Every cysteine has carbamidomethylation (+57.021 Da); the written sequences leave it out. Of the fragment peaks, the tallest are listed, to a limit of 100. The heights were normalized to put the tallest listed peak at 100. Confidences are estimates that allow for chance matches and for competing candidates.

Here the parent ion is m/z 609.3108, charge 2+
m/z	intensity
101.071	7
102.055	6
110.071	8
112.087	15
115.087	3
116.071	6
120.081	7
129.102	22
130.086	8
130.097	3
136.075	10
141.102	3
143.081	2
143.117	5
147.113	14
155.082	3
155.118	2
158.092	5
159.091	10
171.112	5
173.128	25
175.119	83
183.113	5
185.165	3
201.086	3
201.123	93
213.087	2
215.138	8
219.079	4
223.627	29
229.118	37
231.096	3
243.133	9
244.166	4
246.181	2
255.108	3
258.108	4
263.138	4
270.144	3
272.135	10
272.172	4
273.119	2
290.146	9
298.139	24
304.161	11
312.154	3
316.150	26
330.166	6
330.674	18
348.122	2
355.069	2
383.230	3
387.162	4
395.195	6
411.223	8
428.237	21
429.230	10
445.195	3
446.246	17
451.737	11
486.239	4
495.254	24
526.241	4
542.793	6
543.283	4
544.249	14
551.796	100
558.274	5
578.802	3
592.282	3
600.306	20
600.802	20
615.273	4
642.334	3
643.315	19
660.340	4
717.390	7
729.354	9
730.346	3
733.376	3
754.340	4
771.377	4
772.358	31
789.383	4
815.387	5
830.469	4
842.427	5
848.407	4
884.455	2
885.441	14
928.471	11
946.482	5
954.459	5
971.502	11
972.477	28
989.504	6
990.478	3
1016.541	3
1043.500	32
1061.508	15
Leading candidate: DLSLEVDRDR, 0.99
Mass error: +1.9 ppm | Bond coverage: 8 of 9 | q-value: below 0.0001 | Observed mass: 1216.607 Da
Explained peaks:
| m/z | ion |
|---|---|
| 102.055 | imm E |
| 112.087 | imm R-NH3 |
| 158.092 | y1-NH3 |
| 175.119 | y1 |
| 201.123 | a2 |
| 215.138 | LE-CO internal |
| 229.118 | b2 |
| 243.133 | LE internal |
| 272.135 | y2-H2O |
| 273.119 | y2-NH3 |
| 290.146 | y2 |
| 298.139 | b3-H2O |
| 312.154 | SLE-H2O internal |
| 316.150 | b3 |
| 330.166 | SLE internal |
| 330.674 | y5²⁺ |
| 387.162 | DRD internal |
| 395.195 | y6²⁺ |
| 411.223 | b4-H2O |
| 428.237 | y3-H2O |
| 429.230 | b4 |
| 446.246 | y3 |
| 451.737 | y7²⁺ |
| 495.254 | y8²⁺ |
| 542.793 | y9-H2O²⁺ |
| 543.283 | y9-NH3²⁺ |
| 544.249 | y4-NH3 |
| 551.796 | y9²⁺ |
| 558.274 | b5 |
| 600.306 | p-H2O²⁺ |
| 600.802 | p-NH3²⁺ |
| 642.334 | y5-H2O |
| 643.315 | y5-NH3 |
| 660.340 | y5 |
| 771.377 | y6-H2O |
| 789.383 | y6 |
| 884.455 | y7-H2O |
| 885.441 | y7-NH3 |
| 928.471 | b8 |
| 972.477 | y8-NH3 |
| 989.504 | y8 |
| 1043.500 | b9 |

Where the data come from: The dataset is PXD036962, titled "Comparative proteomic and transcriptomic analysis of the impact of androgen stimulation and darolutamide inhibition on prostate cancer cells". The sample was taken from Homo sapiens. Recorded for this sample: strain: VCaP; material: prostate cancer cell line. Digestion enzyme: trypsin. Which instrument and fragmentation? Q Exactive Plus and HCD.